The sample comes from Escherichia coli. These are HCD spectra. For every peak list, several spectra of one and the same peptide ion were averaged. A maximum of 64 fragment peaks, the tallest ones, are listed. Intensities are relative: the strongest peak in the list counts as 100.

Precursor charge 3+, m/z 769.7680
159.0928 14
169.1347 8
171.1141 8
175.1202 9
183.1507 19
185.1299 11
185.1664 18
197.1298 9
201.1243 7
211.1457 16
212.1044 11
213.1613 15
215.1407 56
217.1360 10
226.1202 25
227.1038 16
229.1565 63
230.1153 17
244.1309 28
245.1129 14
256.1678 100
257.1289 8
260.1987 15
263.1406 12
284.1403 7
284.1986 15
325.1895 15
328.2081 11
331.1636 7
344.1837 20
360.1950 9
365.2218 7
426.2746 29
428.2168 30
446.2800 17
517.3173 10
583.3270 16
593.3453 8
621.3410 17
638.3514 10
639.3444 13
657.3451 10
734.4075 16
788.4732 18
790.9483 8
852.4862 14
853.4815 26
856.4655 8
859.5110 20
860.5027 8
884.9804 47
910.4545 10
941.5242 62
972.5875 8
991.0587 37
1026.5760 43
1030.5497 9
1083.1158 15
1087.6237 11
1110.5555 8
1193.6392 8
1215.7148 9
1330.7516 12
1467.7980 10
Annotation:
260.1987 → y_2
446.2800 → y_3
517.3173 → y_4
788.4732 → y_7
859.5110 → y_8
972.5875 → y_9
1087.6237 → y_10
1215.7148 → y_11
1330.7516 → y_12
1467.7980 → y_13
734.4075 → y_13²⁺
790.9483 → y_14²⁺
856.4655 → y_15²⁺
884.9804 → y_16²⁺
941.5242 → y_17²⁺
991.0587 → y_18²⁺
1026.5760 → y_19²⁺
1083.1158 → y_20²⁺
256.1678 → b_2
426.2746 → b_4
171.1141 → int AV
185.1299 → int LA
185.1664 → int VI-CO
197.1298 → int TL-H2O
212.1044 → int AGT-H2O
213.1613 → int VI
215.1407 → int TL
230.1153 → int AGT
244.1309 → int DK
284.1986 → int LAV
159.0928 → Imm-W
860.5027 → y_8+i
Peptide: (carb)-VLAVIGMLHDKDIAGTLAWLK, probability 99%
Modifications: carbamylation on the N-terminus
Calculated monoisotopic mass: 2306.2821 Da
Matched intensity: 60%
Backbone bonds with an ion: 17 of 20
Species: Escherichia coli